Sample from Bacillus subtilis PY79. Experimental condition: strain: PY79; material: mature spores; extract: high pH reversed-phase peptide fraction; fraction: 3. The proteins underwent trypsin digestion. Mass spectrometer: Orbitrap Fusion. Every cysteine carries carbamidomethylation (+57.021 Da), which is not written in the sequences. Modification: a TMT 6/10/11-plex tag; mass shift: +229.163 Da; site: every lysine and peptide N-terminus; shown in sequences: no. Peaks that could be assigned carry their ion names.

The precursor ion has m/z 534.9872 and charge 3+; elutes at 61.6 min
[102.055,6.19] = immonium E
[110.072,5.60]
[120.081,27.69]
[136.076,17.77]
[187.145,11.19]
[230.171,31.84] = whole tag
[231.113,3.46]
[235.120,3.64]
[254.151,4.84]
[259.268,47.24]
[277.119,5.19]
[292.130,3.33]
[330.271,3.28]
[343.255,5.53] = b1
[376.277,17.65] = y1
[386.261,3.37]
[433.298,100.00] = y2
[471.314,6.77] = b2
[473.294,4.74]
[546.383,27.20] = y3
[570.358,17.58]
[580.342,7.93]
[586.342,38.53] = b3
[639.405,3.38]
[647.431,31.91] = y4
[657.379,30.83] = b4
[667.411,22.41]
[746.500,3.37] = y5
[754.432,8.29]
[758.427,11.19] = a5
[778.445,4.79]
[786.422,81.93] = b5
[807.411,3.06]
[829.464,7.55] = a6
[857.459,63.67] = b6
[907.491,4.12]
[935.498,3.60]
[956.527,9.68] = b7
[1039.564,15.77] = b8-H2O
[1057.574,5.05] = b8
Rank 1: LQDAEAVTIGK 99%
PTMs: only the fixed ones
Elemental formula: C65[13C]8H125N15[15N]2O22
Calculated monoisotopic mass: 1601.9394 Da
Error: +0.2 ppm
Share of listed intensity explained: 70%
Cleavages seen: 10 of 10
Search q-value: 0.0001
Protein match: Glutamyl-tRNA(Gln) amidotransferase subunit A (gatA, O06491)